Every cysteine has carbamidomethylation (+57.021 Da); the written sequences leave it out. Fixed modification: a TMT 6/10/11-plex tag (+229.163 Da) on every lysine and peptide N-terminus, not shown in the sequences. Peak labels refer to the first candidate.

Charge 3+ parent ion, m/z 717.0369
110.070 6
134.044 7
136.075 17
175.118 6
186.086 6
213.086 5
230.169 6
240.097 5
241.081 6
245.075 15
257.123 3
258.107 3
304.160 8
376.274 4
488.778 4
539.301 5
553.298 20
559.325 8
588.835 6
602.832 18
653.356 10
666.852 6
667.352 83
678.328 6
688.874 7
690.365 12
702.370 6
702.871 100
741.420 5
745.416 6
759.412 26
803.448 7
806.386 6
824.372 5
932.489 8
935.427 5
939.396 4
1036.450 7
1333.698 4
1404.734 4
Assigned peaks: 134.044 y1, 488.778 b4(2+), 553.298 b5(2+), 602.832 b6(2+), 1333.698 b7, 667.352 b7(2+), 1404.734 b8, 702.871 b8(2+), 759.412 b9(2+), 245.075 y2-H2O, 186.086 internal-GQ, 240.097 internal-QE-H2O, 257.123 internal-AGQ, 258.107 internal-QE, 230.169 intact tag
Top hit: MKEEEVEALLAGQED
Est. probability: 99%
PTMs: only the fixed ones
Theoretical neutral mass: 2148.1026 Da
Precursor mass error: -6.4 ppm
Explained intensity: 64%
Cleavages seen: 7 of 14
Observed mass: 2148.089 Da
Cleavage: one end was not made by the enzyme

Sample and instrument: They suggest casein labelled with tandem mass tags (TMT) and measured in four runs, possibly as a method or standard test. Enzymatic digestion was performed using trypsin. Frag. method: HCD.